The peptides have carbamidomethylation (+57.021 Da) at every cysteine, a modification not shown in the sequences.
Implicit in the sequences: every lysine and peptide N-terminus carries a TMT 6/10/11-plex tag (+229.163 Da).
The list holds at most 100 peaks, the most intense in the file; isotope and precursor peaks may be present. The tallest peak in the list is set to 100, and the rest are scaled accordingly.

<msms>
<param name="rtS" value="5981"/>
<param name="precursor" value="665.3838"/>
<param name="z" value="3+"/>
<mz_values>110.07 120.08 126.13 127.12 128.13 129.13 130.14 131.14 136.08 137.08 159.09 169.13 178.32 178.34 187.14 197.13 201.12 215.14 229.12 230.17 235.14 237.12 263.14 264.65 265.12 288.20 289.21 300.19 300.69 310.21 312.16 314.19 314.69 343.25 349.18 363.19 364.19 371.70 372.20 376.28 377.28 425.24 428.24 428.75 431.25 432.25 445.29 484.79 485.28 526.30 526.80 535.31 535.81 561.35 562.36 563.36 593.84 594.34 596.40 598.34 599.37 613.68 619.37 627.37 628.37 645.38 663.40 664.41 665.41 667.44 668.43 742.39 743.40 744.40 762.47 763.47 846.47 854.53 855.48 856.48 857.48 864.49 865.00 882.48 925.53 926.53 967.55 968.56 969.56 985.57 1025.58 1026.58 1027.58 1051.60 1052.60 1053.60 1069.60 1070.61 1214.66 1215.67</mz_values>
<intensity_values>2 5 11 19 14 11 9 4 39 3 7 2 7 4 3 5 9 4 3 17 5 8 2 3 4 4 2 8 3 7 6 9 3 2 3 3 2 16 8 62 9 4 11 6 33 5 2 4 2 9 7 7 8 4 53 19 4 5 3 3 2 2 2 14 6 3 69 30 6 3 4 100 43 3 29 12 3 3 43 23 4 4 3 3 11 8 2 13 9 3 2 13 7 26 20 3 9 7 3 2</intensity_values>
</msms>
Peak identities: 376.28: y1 | 562.36: y2 | 663.40: y3 | 762.47: y4 | 925.53: y5 | 1026.58: y6 | 431.25: b2 | 627.37: b4 | 742.39: b5 | 855.48: b6 | 968.56: b7 | 1069.60: b8 | 1051.60: b8-H2O | 1214.66: b9-H2O | 599.37: a4 | 169.13: PV-CO internal | 187.14: LT-CO internal | 197.13: PV internal | 201.12: VT internal | 215.14: LT internal | 229.12: DI internal | 235.14: YV-CO internal | 237.12: TY-CO internal | 263.14: YV internal | 265.12: TY internal | 312.16: PVD internal | 364.19: TYV internal | 425.24: PVDI internal | 136.08: imm. Y | 159.09: imm. W | 230.17: whole tag | 126.13: reporter | 127.12: reporter | 128.13: reporter | 129.13: reporter | 130.14: reporter | 131.14: reporter | 137.08: imm. Y 13C | 377.28: y1 13C | 432.25: b2 13C | 563.36: y2 13C | 628.37: b4 13C | 664.41: y3 13C | 665.41: y3 13C2 | 743.40: b5 13C | 744.40: b5 13C2 | 763.47: y4 13C | 856.48: b6 13C | 857.48: b6 13C2 | 926.53: y5 13C | 969.56: b7 13C | 1027.58: y6 13C | 1052.60: b8-H2O 13C | 1053.60: b8-H2O 13C2 | 1070.61: b8 13C | 1215.67: b9-H2O 13C
Leading candidate: SNPVDILTYVTWK
Confidence: 99%
Close rivals: nothing close
Modifications: only the fixed ones; Calculated mass: 1993.1290 Da; Explained intensity: 81%; Backbone bonds with an ion: 10 of 12; Protein: L-lactate dehydrogenase B chain (LDHB, P07195); Location: 138-150; Specificity: one end was not made by the enzyme; Order taken from the database: S1-N2, P3-V4

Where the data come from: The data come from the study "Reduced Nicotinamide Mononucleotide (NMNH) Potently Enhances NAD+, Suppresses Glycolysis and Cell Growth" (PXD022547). The sample derives from Homo sapiens. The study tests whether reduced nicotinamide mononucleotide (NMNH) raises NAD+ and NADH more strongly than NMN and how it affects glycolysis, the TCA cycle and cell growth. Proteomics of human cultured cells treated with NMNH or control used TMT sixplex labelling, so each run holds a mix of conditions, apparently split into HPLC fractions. Sample details: material: cultured cells. The protease here was trypsin. The measurements used Orbitrap Fusion Lumos as the mass spectrometer and HCD for fragmentation.